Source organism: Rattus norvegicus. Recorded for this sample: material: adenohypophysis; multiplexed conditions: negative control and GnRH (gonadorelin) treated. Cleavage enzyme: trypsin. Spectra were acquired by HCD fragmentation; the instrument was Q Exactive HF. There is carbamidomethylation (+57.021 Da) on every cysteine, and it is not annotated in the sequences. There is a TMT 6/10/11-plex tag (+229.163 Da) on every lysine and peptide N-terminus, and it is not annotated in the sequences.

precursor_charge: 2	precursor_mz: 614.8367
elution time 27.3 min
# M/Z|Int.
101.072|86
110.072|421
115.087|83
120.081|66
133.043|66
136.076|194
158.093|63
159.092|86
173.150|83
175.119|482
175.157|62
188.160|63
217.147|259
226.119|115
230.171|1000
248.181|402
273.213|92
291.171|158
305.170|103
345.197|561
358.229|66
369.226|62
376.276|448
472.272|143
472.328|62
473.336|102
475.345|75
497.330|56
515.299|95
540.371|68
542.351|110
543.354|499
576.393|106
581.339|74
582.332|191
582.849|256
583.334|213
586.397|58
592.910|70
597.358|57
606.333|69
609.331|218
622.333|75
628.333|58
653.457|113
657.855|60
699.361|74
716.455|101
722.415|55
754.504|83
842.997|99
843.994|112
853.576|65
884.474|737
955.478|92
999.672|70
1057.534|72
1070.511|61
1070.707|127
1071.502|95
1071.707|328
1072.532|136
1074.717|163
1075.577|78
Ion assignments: 175.119: y1 +R, 884.474: y8, 345.197: b1 +D, 628.333: b3 +PW, 699.361: b4 +A, 955.478: b7 +GQA, 158.093: y1-NH3, 606.333: parent-NH3 2+, 101.072: imm Q, 159.092: imm W, 230.171: cleaved tag
Candidate: DPWAGQAVR
Estimated probability: 98%
Monoisotopic mass: 1227.6563 Da; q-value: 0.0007; Protein: Autophagy related 2A (Atg2a, A0A8I6A310); Position in protein: 684-692; Protein's organism: Rattus norvegicus